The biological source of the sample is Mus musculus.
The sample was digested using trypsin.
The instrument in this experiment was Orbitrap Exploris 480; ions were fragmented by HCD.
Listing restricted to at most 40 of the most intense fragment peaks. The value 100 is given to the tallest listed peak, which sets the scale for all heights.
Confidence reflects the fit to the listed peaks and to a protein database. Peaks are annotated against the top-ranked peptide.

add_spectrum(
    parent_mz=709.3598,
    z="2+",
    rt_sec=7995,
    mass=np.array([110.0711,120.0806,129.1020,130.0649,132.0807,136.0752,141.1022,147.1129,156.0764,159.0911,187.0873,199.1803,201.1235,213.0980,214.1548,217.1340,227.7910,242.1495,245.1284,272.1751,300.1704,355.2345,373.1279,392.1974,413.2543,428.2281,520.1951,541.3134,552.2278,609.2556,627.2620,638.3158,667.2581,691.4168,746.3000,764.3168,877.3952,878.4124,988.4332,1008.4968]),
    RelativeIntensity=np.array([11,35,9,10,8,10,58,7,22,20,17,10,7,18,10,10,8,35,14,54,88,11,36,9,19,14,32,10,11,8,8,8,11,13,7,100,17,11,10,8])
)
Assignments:
110.07 → immonium H
120.08 → immonium F
156.08 → y1
159.09 → immonium W
213.10 → y2
214.15 → internal-LQ-CO
217.13 → internal-PF-CO
242.15 → internal-LQ
245.13 → internal-PF
272.18 → a2
300.17 → b2
355.23 → internal-LQI
373.13 → y3
392.20 → internal-PFF
413.25 → b3
428.23 → internal-WLQ
520.20 → y4
541.31 → b4
552.23 → internal-PFFC[Carbamidomethyl]
667.26 → y5
764.32 → y6
877.40 → y7
988.43 → y8-NH3
Possible sequences:
- LWLQIPFFC[Carbamidomethyl]GH	0.99
Mods: carbamidomethylation on C9; Molecular formula: C70H96N16O14S; Calculated monoisotopic mass: 1416.7013 Da; Precursor mass error: +2.7 ppm; Intensity explained: 74%; Backbone bonds with an ion: 9 of 10; Source protein: Heparan sulfate 2-O-sulfotransferase 1 (Hs2st1, Q8R3H7); Protein positions: 214-224; Neutral mass: 1416.705 Da; Stretches of unproven order: L1-W2